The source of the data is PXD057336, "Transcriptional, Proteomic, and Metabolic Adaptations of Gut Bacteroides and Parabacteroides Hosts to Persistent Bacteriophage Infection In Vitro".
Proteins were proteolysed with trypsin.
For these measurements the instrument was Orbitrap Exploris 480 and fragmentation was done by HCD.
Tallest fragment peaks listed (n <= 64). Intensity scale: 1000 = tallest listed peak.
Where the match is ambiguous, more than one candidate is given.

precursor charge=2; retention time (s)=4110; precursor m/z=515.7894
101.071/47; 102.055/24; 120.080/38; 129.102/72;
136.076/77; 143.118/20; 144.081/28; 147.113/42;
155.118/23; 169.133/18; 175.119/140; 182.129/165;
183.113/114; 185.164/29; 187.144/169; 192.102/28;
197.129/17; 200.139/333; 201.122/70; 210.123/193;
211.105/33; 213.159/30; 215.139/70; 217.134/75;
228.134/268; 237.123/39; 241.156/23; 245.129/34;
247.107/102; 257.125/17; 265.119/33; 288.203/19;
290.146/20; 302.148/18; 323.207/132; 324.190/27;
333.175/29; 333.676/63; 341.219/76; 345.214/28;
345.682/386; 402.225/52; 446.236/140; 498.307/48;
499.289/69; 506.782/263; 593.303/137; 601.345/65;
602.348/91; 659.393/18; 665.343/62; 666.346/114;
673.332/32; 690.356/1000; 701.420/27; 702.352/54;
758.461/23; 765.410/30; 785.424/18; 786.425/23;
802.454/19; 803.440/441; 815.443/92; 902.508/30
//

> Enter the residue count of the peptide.
Length: 9 residues.

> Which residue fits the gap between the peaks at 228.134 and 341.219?
The gap amounts to 113.085; the matching residue is leucine or isoleucine (L/I) at residue mass 113.084.

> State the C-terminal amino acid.
Arginine, R.

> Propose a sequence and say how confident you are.
#1 QVLPFGVDR [0.99]

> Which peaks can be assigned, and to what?
175.119,y1
290.146,y2
446.236,y4
593.303,y5
690.356,y6
345.682,y6++
803.440,y7
402.225,y7++
902.508,y8
228.134,b2
341.219,b3
673.332,y6-NH3
785.424,y7-H2O
210.123,b2-H2O
211.105,b2-NH3
323.207,b3-H2O
324.190,b3-NH3
101.071,a1
200.139,a2
506.782,precursor-H2O++
185.164,internal VL-CO
213.159,internal VL
217.134,internal PF-CO
245.129,internal PF
302.148,internal PFG
120.080,imm. F

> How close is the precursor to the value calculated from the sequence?
Error +3.4 ppm vs. calculated m/z 515.7876.

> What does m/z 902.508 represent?
The signal at m/z 902.508 corresponds to y8, namely the last 8 residues (VLPFGVDR), charge 1+.